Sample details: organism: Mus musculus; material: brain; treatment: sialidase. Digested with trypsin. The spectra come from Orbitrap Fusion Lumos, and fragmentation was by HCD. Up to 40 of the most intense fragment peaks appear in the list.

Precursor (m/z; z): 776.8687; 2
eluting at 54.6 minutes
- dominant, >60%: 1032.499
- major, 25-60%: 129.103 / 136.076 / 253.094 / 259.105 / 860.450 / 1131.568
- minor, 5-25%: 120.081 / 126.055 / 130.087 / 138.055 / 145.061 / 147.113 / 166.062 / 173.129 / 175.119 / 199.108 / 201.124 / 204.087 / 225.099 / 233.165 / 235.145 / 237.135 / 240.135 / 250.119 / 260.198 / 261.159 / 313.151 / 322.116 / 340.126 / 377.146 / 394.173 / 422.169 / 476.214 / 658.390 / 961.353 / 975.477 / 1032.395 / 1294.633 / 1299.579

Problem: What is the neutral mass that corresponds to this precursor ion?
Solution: Computed: 1551.723 Da. Method: (m/z − 1.00728) × 2.

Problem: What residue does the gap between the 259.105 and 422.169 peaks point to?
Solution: A residue mass of 163.063, that of tyrosine (Y), matches the observed gap of 163.064.

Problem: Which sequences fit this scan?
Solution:
1. SGNYVGDSDLQLER (99%)

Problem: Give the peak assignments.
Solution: imm. Y (136.08); b2 (145.06); y1 (175.12); b3 (259.11); a4 (394.17); b4 (422.17); y5 (658.39); y7 (860.45); y8 (975.48); y9 (1032.50); y10 (1131.57); y11 (1294.63)

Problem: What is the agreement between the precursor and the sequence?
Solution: Compared with the calculated m/z (776.8655), the error amounts to +4.1 ppm.

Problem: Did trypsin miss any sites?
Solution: Zero missed sites.

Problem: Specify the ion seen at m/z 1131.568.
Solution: The peak at m/z 1131.568 comes from y10, that is, the last 10 residues (VGDSDLQLER), charge 1+.

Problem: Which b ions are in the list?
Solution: b2, b3 and b4.